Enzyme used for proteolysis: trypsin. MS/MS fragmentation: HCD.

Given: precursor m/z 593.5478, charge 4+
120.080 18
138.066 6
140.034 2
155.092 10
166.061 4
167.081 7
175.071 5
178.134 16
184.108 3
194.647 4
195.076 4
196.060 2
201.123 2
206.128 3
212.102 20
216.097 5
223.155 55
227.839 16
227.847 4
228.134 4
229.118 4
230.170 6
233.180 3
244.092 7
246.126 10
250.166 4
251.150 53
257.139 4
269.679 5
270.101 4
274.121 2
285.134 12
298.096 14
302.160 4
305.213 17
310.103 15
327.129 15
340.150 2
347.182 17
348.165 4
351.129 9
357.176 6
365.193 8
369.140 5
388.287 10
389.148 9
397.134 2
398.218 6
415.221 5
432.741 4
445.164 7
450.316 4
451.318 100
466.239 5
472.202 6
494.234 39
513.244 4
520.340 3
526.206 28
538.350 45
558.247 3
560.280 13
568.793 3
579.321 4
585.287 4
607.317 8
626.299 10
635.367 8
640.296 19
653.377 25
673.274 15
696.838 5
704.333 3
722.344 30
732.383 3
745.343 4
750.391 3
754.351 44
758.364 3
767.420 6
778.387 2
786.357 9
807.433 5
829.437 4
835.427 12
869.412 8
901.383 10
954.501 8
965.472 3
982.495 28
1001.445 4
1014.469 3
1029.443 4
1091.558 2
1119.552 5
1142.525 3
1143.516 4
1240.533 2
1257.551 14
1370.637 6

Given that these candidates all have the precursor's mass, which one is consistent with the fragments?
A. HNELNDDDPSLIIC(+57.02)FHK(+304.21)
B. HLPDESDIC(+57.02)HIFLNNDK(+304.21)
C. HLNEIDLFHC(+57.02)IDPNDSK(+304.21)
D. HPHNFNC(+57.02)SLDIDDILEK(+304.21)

The answer is C, HLNEIDLFHC(+57.02)IDPNDSK(+304.21).

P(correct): 0.99
Ion assignments: 120.080 -> Imm-F, 184.108 -> int(PN-CO), 201.123 -> int(ID-CO), 212.102 -> int(PN), 216.097 -> int(NE-CO), 223.155 -> a2, 228.134 -> int(LN), 229.118 -> int(ID), 244.092 -> int(NE), 246.126 -> int(C(+57.02)I-CO), 251.150 -> b2, 257.139 -> int(FH-CO), 269.679 -> y2²⁺, 270.101 -> int(HC(+57.02)-CO), 274.121 -> int(C(+57.02)I), 285.134 -> int(FH), 298.096 -> int(HC(+57.02)), 305.213 -> whole tag, 327.129 -> int(DPN), 347.182 -> b3-H2O, 348.165 -> b3-NH3, 357.176 -> int(LNE), 365.193 -> b3, 389.148 -> int(C(+57.02)ID), 398.218 -> int(LFH), 432.741 -> y5²⁺, 445.164 -> int(FHC(+57.02)), 451.318 -> y1, 466.239 -> a4, 472.202 -> int(NEID), 494.234 -> b4, 513.244 -> int(DLFH), 520.340 -> y2-H2O, 526.206 -> int(HC(+57.02)ID), 538.350 -> y2, 558.247 -> int(LFHC(+57.02)), 560.280 -> b9²⁺, 579.321 -> a5, 607.317 -> b5, 635.367 -> y3-H2O, 640.296 -> b10²⁺, 653.377 -> y3, 696.838 -> b11²⁺, 704.333 -> b6-H2O, 722.344 -> b6, 745.343 -> b12-H2O²⁺, 750.391 -> y4-NH3, 754.351 -> b12²⁺, 767.420 -> y4, 807.433 -> a7, 835.427 -> b7, 954.501 -> a8, 965.472 -> b8-NH3, 982.495 -> b8, 1091.558 -> a9, 1119.552 -> b9